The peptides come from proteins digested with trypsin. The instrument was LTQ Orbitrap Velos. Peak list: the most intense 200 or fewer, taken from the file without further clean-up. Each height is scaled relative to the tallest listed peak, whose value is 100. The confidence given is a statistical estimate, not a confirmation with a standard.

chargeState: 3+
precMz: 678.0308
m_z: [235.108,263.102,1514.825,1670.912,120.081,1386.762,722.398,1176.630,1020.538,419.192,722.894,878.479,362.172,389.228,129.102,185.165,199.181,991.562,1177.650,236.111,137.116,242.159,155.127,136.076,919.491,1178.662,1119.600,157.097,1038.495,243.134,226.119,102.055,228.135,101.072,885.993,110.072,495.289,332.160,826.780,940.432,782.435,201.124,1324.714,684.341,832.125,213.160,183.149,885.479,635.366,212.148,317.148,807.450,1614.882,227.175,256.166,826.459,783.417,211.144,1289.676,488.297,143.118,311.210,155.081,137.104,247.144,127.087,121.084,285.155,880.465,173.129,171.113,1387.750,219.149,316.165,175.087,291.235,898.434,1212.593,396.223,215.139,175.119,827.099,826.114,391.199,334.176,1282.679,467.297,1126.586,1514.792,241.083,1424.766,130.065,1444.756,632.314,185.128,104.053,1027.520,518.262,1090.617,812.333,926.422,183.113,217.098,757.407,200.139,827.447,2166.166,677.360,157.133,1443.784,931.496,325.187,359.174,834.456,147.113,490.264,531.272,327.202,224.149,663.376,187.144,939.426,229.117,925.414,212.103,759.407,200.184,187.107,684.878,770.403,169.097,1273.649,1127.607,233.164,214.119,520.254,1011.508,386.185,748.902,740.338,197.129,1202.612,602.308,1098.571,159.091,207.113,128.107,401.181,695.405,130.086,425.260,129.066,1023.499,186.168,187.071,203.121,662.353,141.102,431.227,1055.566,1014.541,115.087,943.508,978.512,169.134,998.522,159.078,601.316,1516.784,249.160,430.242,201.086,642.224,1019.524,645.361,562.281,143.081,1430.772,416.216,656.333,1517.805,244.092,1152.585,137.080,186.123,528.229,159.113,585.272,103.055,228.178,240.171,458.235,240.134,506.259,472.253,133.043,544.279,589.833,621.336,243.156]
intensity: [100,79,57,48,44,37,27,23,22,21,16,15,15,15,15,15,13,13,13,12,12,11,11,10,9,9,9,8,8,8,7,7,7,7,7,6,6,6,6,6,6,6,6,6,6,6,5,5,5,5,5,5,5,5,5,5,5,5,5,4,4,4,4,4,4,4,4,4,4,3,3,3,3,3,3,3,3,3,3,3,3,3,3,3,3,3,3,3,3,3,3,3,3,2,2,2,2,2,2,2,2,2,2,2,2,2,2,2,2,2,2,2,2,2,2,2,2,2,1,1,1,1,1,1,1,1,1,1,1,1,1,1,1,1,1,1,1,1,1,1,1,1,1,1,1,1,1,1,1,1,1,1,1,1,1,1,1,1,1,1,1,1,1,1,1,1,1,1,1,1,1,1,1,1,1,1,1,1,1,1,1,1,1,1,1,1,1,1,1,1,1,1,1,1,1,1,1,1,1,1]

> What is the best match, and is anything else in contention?
DFVGVAGPLGVTHFFVFSK[Label:13C(6)15N(2)] (firm)

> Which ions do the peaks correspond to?
101.072 internal-AG-CO, 110.072 H immonium, 120.081 F immonium, 121.084 F immonium isotope, 127.087 internal-GP-CO, 129.066 internal-AG, 129.102 internal-VG-CO, 137.116 y1-H2O+, 143.118 internal-VA-CO, 155.081 internal-GP, 155.127 y1+, 157.097 internal-VG, 171.113 internal-VA, 173.129 internal-VT-CO, 183.113 internal-VT-H2O, 183.149 internal-PL-CO, 201.124 internal-VT, 211.144 internal-PL, 219.149 internal-FV-CO, 224.149 y2-H2O+, 226.119 internal-AGP, 228.135 internal-GVA, 235.108 a2+, 236.111 a2+ isotope, 242.159 y2+, 247.144 internal-FV, 256.166 internal-VGV, 263.102 b2+, 285.155 internal-GVAG, 325.187 internal-VAGP, 327.202 internal-VGVA, 334.176 a3+, 362.172 b3+, 386.185 internal-THF, 389.228 y3+, 391.199 a4+, 401.181 b4-H2O+, 419.192 b4+, 488.297 y4+, 490.264 a5+, 518.262 b5+, 531.272 internal-HFFV, 635.366 y5+, 645.361 y11++, 684.878 y12-H2O++, 722.398 y13++, 722.894 y13++ isotope, 782.435 y6+, 807.450 y15++, 827.447 y16-NH3++, 919.491 y7+, 1020.538 y8+, 1119.600 y9+, 1176.630 y10+, 1386.762 y12+, 1443.784 y13+, 1514.825 y14+, 1670.912 y16+

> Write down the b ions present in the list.
b2, b3, b4 and b5.